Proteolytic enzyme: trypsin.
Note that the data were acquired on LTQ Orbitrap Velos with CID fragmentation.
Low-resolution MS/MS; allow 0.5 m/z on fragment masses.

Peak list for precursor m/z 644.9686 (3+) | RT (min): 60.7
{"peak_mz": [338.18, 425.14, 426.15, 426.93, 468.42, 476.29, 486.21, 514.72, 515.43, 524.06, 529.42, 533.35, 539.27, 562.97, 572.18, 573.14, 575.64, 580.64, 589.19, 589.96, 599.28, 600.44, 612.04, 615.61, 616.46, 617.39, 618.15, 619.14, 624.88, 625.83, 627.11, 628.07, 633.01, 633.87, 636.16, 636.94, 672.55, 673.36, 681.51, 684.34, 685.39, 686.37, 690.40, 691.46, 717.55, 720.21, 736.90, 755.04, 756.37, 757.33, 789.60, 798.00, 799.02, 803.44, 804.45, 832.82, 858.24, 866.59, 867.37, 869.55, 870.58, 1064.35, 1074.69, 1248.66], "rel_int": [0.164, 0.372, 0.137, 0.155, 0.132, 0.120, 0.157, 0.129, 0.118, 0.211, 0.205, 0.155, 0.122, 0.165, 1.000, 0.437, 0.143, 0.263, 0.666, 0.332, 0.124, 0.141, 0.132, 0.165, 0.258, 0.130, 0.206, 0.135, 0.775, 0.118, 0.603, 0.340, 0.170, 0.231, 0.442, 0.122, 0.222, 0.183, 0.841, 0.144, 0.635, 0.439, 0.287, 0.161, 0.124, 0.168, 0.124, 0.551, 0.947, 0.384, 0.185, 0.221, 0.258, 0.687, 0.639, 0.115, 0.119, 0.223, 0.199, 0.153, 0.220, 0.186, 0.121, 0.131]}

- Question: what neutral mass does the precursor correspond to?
  Neutral mass: 1931.884 Da; formula: (m/z − 1.00728) × 3.

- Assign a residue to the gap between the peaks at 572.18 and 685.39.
  The residue mass of leucine or isoleucine (L/I) is 113.08, which matches the gap of 113.21.

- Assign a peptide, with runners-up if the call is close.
  SNSDTGSAESQIALFSYR (near certain)

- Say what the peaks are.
  - 338.18: y2
- 425.14: y3
- 572.18: y4
- 685.39: y5
- 756.37: y6
- 869.55: y7
- 866.59: y16(2+)
- 720.21: b8
- 1064.35: b11
- 589.19: b12(2+)
- 1248.66: b13
- 624.88: b13(2+)
- 681.51: b14(2+)
- 755.04: b15(2+)
- 426.15: y3 iso1
- 573.14: y4 iso1
- 757.33: y6 iso1

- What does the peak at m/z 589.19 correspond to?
  For m/z 589.19, the assignment is b12(2+): the first 12 residues (SNSDTGSAESQI), charge 2+.

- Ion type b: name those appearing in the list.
  b8, b11, b12, b13, b14 and b15.

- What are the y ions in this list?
  y2, y3, y4, y5, y6, y7 and y16.